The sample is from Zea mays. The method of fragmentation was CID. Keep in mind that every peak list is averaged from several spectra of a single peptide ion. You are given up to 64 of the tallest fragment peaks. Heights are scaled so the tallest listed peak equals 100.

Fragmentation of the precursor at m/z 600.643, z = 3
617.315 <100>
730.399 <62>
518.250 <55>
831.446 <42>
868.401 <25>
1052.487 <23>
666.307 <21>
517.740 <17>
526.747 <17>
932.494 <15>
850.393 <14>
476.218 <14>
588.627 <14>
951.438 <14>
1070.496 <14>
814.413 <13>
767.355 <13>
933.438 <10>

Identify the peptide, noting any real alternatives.
ATLNHETTTTLVDQQK - 0.99

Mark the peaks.
518.25 is y4, 617.32 is y5, 730.40 is y6, 831.45 is y7, 932.49 is y8, 814.41 is y14++, 666.31 is b6, 767.36 is b7, 868.40 is b8, 1070.50 is b10, 850.39 is b8-H2O, 951.44 is b9-H2O, 476.22 is b9-H2O++, 1052.49 is b10-H2O, 526.75 is b10-H2O++

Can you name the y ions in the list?
y4, y5, y6, y7, y8 and y14.

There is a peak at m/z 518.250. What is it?
The ion y4 accounts for m/z 518.250: the last 4 residues (DQQK), charge 1+.

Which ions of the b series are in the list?
b6, b7, b8 and b10.